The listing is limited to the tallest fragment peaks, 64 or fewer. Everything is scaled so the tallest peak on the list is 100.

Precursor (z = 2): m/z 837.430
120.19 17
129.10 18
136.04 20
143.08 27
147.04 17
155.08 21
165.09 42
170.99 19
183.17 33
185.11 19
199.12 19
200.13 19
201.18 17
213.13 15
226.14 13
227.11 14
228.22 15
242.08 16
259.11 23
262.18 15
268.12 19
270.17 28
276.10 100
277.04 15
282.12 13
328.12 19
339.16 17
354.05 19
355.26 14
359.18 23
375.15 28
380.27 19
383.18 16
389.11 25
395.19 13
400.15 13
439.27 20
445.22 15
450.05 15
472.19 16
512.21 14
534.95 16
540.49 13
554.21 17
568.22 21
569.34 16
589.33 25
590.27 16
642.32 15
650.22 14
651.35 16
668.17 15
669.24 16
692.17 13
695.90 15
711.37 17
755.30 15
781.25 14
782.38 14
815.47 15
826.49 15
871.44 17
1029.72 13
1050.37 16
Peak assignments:
mz,ion
276.10,b(2)
259.11,b(2)-17
359.18,y(3)
568.22,b(4)
439.27,b(3)
136.04,Y immonium
129.10,y(1)-18
147.04,y(1)
472.19,y(4)
262.18,y(2)
Likeliest peptide: KM(ox)YEKLILS(ph)IPDK - near certain
Formula: C73H125N16O24PS
Calculated monoisotopic mass: 1672.8511 Da
Intensity explained: 22%
Bonds covered: 7 of 12
Residues whose order the peaks leave open: K1-M2, K5-S9

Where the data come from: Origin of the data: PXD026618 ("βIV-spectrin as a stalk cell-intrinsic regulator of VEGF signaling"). organism=Mus musculus. Experimental condition: material: endothelial cells. The experiment used Orbitrap Fusion Lumos as its mass spectrometer. MS2 resolution: low (0.5 m/z tolerance).